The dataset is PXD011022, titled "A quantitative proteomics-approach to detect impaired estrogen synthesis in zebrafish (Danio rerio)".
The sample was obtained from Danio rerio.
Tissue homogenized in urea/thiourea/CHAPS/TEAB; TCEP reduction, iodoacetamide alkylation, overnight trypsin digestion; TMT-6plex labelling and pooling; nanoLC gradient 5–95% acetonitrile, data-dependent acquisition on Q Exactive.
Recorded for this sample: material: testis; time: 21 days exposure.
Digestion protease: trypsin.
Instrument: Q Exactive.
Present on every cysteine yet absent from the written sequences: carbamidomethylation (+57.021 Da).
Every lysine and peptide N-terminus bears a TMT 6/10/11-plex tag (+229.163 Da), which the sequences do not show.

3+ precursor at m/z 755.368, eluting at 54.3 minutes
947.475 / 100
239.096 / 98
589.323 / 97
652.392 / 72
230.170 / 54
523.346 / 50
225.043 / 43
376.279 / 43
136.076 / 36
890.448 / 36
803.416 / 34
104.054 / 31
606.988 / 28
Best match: MVEVDSGMQQDYEFK
Probability correct: 99%
Mods: only the fixed ones | Calculated monoisotopic mass: 2263.0907 Da | Cleavages seen: 7 of 14 | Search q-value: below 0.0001 | From protein: Lamin-B2 (lmnb2, B3DFN3) | Organism: Danio rerio | Residues whose order the peaks leave open: M1-E3, V4-D5, M8-Y12
Peak labels:
947.475,b7+
589.323,b3+
652.392,y3+
230.170,intact tag
523.346,y2+
376.279,y1+
136.076,Imm-Y
890.448,b6+
803.416,b5+
104.054,Imm-M